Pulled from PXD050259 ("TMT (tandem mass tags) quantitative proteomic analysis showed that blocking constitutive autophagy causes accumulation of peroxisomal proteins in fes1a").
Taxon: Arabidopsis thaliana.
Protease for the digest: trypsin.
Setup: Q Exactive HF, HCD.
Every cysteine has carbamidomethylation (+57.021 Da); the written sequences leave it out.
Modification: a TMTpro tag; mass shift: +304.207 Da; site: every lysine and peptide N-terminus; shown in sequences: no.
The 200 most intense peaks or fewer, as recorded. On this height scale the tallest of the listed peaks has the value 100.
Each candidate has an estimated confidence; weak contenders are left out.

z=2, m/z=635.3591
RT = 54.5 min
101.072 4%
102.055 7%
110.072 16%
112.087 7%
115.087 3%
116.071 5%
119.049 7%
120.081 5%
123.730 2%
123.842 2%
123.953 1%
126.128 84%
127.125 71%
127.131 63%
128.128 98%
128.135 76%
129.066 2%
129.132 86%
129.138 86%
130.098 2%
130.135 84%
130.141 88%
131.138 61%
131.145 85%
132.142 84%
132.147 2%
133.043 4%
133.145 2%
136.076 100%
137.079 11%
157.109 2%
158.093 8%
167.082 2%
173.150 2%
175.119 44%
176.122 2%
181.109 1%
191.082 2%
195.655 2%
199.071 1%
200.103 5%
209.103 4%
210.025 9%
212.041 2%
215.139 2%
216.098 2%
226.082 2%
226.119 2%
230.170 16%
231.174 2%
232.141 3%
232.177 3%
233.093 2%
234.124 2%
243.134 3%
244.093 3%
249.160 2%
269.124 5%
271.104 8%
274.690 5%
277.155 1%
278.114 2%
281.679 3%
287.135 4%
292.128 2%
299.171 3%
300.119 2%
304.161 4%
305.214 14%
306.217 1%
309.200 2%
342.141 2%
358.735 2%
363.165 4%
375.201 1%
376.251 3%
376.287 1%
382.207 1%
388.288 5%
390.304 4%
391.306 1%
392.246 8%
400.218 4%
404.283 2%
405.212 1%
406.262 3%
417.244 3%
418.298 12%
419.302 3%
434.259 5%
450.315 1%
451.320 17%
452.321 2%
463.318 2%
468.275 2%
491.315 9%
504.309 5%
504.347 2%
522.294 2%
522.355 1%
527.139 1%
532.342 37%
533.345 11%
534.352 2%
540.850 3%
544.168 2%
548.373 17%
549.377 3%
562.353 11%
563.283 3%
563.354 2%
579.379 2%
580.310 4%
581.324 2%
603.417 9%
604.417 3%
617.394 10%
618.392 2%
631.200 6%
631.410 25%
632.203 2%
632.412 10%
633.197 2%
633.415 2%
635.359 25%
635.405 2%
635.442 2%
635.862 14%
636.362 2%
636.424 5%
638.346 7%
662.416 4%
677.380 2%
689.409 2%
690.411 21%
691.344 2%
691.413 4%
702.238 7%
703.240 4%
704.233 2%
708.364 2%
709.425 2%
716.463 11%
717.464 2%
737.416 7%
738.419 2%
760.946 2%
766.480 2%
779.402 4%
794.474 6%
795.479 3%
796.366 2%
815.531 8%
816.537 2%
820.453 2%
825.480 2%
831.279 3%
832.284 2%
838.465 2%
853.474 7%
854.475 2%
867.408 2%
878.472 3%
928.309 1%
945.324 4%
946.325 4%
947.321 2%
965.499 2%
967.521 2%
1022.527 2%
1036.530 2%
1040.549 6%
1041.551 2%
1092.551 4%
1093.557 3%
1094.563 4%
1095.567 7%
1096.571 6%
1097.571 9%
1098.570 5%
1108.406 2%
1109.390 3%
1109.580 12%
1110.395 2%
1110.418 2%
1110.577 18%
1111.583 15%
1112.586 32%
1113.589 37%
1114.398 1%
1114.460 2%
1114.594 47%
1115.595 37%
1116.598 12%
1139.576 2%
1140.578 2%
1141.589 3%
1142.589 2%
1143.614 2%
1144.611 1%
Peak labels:
- 175.119: y1
- 304.161: y2
- 417.244: y3
- 580.310: y4
- 708.364: y5
- 779.402: y6
- 878.472: y7
- 392.246: b1
- 491.315: b2
- 562.353: b3
- 690.411: b4
- 853.474: b5
- 157.109: y1-18
- 158.093: y1-17
- 287.135: y2-17
- 400.218: y3-17
- 563.283: y4-17
- 691.344: y5-17
- 463.318: a2
- 662.416: a4
- 825.480: a5
- 635.359: p^2
- 299.171: internal VAQ
- 363.165: internal AQY
- 405.212: internal QYL
- 101.072: Q immonium
- 102.055: E immonium
- 112.087: R-17 immonium
- 136.076: Y immonium
- 305.214: tag ion
- 126.128: reporter ion
- 127.125: reporter ion
- 127.131: reporter ion
- 128.128: reporter ion
- 128.135: reporter ion
- 129.132: reporter ion
- 129.138: reporter ion
- 130.135: reporter ion
- 130.141: reporter ion
- 131.138: reporter ion
- 131.145: reporter ion
- 132.142: reporter ion
- 132.147: reporter ion
- 133.145: reporter ion
- 137.079: Y immonium M+1
- 176.122: y1 M+1
- 306.217: tag ion M+1
- 563.354: b3 M+1
- 635.862: p^2 M+1
- 636.362: p^2 M+2
- 691.413: b4 M+1
- 854.475: b5 M+1
Sequence: SVAQYLER
Confidence: very strong, 99%
Mods: only the fixed ones; Calculated mass: 1268.7049 Da; Precursor mass error: -1.0 ppm; Matched intensity: 63%; Cleavages seen: 7 of 7; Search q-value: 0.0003; Neutral mass: 1268.704 Da; Order not fixed by the main ion series: none